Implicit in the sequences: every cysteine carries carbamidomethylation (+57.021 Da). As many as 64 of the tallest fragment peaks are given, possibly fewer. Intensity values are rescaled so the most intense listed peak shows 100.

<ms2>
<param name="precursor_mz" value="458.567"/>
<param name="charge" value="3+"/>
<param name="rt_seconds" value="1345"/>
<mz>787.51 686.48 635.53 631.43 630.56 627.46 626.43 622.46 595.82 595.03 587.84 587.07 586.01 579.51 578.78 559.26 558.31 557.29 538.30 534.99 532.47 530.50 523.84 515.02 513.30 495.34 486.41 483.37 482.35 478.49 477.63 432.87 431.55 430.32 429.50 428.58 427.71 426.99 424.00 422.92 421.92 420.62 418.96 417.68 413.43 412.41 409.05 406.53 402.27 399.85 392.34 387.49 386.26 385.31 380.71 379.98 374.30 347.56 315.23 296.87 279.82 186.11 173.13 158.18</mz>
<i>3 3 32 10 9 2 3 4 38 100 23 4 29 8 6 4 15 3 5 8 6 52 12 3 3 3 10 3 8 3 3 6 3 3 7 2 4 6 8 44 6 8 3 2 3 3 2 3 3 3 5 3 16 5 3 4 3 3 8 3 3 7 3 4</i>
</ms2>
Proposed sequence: NAESQPHQPPLR
Chance of being right: 0.99
PTMs: none; Monoisotopic mass: 1372.6848 Da; Share of listed intensity explained: 45%; Cleavages seen: 6 of 11; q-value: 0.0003; Neutral mass: 1372.679 Da; Order not shown by the fragments: P6-Q8, P9-R12
Assignments: 186.11 b2 | 315.23 b3 | 402.27 b4 | 422.92 y7 2+ | 482.35 y4 | 483.37 y4 isotope | 486.41 b9-H2O 2+ | 530.50 y9 2+ | 586.01 y10-H2O 2+ | 595.03 y10 2+ | 630.56 y11 2+

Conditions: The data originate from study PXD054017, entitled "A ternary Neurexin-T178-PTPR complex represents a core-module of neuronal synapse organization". The study's record names Mus musculus and Rattus norvegicus. Cleavage enzyme: trypsin. Fragmentation | CID. Low-resolution MS/MS; allow 0.5 m/z on fragment masses.